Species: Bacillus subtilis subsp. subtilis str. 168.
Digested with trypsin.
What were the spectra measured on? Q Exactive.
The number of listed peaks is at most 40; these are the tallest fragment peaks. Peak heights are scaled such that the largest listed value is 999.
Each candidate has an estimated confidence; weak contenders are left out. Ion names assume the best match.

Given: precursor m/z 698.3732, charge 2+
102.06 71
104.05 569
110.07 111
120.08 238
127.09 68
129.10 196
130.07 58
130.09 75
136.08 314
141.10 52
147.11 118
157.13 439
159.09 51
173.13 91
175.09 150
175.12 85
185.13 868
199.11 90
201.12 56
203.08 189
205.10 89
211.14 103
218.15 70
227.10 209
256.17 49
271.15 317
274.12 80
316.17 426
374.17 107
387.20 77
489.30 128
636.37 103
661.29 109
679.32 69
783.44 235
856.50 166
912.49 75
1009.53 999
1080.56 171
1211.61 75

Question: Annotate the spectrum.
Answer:
147.11,y1 +K
218.15,y2 +A
489.30,y5 +GTI
636.37,y6 +F
783.44,y7 +F
912.49,y8 +E
1009.53,y9 +P
1080.56,y10 +A
1211.61,y11 +M
185.13,b2 +LA
316.17,b3 +M
387.20,b4 +A
129.10,y1-H2O
130.09,y1-NH3
201.12,y2-NH3
157.13,a2
175.09,AM-CO internal
199.11,PE-CO internal
203.08,AM internal
205.10,FG internal
227.10,PE internal
274.12,AMA internal
374.17,PEF internal
102.06,immonium E
104.05,immonium M
120.08,immonium F

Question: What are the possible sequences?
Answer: LAMAPEFFGTIAK (99%)